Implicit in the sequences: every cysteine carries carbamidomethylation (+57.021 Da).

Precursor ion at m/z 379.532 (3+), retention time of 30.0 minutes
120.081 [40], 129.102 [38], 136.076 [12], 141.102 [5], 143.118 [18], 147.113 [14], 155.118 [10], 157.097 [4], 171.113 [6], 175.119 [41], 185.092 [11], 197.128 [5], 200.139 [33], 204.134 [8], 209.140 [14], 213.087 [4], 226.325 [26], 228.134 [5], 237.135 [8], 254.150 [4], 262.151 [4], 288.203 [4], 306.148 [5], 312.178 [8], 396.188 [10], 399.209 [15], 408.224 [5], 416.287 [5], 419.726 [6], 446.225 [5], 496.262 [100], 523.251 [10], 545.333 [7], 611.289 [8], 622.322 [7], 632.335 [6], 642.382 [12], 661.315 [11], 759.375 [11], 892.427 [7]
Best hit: NLQGLDPSHR
Probability: 99%
Calculated monoisotopic mass: 1135.5734 Da; Backbone bonds with an ion: 6 of 9; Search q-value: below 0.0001; Protein: Cholecystokinin (Cck, P01355); Measured neutral mass: 1135.574 Da; Order taken from the database: N1-L2, Q3-L5
Fragment ions: 496.262 y4+, 175.119 y1+, 200.139 a2+, 143.118 internal GL-CO, 399.209 y3+, 185.092 internal PS, 396.188 b4-NH3+, 611.289 y5+, 312.178 y2+, 892.427 y8-NH3+, 171.113 internal GL, 446.225 y8-H2O++, 306.148 y5++, 228.134 b2+, 213.087 internal DP, 157.097 internal PS-CO

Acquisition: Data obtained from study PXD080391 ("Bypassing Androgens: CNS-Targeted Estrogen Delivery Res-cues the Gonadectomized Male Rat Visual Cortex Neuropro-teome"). Biological source: Rattus norvegicus. Recorded for this sample: strain: Brown Norway; material: visual cortex; treatment: orchiectomy. The sample was digested using trypsin. The measurements were made on Orbitrap Exploris 480.